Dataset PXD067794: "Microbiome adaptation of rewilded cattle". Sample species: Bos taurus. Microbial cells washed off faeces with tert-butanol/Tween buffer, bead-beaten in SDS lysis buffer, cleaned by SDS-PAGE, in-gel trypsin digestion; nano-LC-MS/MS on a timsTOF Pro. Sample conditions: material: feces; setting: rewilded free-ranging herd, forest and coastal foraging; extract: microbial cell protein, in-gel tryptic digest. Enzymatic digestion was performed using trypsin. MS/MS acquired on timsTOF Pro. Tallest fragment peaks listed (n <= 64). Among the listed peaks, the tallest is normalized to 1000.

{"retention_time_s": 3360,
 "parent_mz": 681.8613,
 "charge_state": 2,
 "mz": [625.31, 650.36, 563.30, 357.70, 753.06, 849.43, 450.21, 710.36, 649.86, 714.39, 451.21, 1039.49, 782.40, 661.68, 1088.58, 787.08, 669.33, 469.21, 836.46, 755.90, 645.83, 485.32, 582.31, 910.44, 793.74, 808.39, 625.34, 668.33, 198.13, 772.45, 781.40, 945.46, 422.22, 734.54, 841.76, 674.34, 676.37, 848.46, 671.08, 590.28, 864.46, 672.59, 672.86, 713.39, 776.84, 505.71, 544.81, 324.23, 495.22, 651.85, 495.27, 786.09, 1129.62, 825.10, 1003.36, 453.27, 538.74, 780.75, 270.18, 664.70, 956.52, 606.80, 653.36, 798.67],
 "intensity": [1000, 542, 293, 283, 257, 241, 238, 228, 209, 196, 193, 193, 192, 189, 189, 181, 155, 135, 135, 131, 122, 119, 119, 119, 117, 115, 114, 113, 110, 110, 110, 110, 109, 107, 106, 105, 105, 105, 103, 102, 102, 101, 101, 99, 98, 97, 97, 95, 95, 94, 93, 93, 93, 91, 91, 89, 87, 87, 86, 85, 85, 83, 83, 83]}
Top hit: LPIQ[+0.9840]EAFLGAM[+15.9949]R
ID confidence: 99%
Formula: C61H99N15O18S
Calculated mass: 1361.7013 Da
Mass error: +4.9 ppm
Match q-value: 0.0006
Taxon: Bos taurus
Neutral mass: 1361.708 Da
Stretches of unproven order: P2-I3, G9-R12
Assignments: 324.23 b3 | 450.21 y4 | 453.27 b4 | 563.30 y5 | 582.31 b5 | 625.31 y11(2+) | 649.86 precursor-64(2+) | 653.36 b6 | 672.86 precursor-18(2+) | 710.36 y6 | 781.40 y7 | 782.40 b7-18 | 910.44 y8 | 1039.49 y9